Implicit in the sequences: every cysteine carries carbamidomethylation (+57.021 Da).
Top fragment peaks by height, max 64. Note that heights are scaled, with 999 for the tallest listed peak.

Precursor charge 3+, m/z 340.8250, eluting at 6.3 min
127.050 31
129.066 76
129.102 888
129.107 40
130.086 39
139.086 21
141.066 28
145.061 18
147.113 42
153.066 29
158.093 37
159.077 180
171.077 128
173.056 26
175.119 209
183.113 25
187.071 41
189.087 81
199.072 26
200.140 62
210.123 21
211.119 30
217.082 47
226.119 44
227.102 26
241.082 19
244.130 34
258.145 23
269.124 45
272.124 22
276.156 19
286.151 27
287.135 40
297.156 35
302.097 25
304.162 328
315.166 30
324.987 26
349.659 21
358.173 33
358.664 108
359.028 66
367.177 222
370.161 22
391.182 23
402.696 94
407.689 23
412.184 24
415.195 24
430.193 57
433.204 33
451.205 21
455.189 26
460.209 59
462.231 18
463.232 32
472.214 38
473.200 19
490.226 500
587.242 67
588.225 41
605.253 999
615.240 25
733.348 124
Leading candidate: TDAKN[Deamidated]GEER (near certain, 99%)
Modifications: deamidation on N5; Molecular formula: C39H65N13O19; Theoretical neutral mass: 1019.4520 Da; Error: +1.2 ppm; Matched intensity: 65%; Organism: Homo sapiens; Precursor neutral mass: 1019.453 Da
Peak identities: y1 at 175.119 | y2 at 304.162 | y3 at 433.204 | y4 at 490.226 | y5 at 605.253 | y6 at 733.348 | y6^2+ at 367.177 | y7^2+ at 402.696 | y8^2+ at 460.209 | b2 at 217.082 | y1-17 at 158.093 | y2-18 at 286.151 | y2-17 at 287.135 | y3-18 at 415.195 | y4-18 at 472.214 | y4-17 at 473.200 | y5-18 at 587.242 | y5-17 at 588.225 | y6-18^2+ at 358.173 | y6-17^2+ at 358.664 | y8-18^2+ at 451.205 | b2-18 at 199.072 | a2 at 189.087 | int N[Deamidated]G-28 at 145.061 | int DA-28 at 159.077 | int N[Deamidated]G at 173.056 | int DA at 187.071 | int AK at 200.140 | int KN[Deamidated] at 244.130 | int N[Deamidated]GE at 302.097 | int DAK at 315.166 | int DAKN[Deamidated] at 430.193

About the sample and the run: Species of origin: Homo sapiens. The sample: clinical group: histologically normal; time: adult; material: prostate; extract: basic reversed-phase peptide fractionation; method: basic reversed-phase fractionation, LTQ Orbitrap Elite; fraction: 03. For digestion, trypsin was used. Fragmentation was done with HCD.